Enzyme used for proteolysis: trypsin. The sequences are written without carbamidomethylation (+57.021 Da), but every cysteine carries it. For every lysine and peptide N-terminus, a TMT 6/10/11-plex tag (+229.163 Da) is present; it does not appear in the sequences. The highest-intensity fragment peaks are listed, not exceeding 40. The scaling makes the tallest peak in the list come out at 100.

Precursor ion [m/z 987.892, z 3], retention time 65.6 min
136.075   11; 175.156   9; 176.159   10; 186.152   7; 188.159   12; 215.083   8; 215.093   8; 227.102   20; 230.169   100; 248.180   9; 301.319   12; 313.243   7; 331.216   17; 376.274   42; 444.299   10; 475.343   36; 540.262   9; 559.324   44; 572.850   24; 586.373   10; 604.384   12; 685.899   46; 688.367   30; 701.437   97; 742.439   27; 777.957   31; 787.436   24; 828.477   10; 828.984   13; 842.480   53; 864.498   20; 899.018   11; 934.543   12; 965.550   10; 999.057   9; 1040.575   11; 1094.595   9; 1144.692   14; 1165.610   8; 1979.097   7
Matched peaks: y1 (376.274), y2 (475.343), y3 (604.384), y4 (701.437), y5 (864.498), y6 (965.550), y7 (1094.595), b1 (331.216), b2 (444.299), b3 (559.324), b4 (688.367), b5 (787.436), b6 (1144.692), b6++ (572.850), b8++ (685.899), b9++ (742.439), b10++ (777.957), b11++ (842.480), b12++ (899.018), b13++ (934.543), b14++ (999.057), y3-H2O (586.373), b14-H2O (1979.097), b15-H2O++ (1040.575), PE internal (227.102), PEIAE internal (540.262), immonium Y (136.075), whole tag (230.169)
Suggested sequence: TLDEVKPEIAELAETYPEVK (secure, 99%)
Modifications: only the fixed ones
Bonds covered: 18 of 19
Measured neutral mass: 2960.654 Da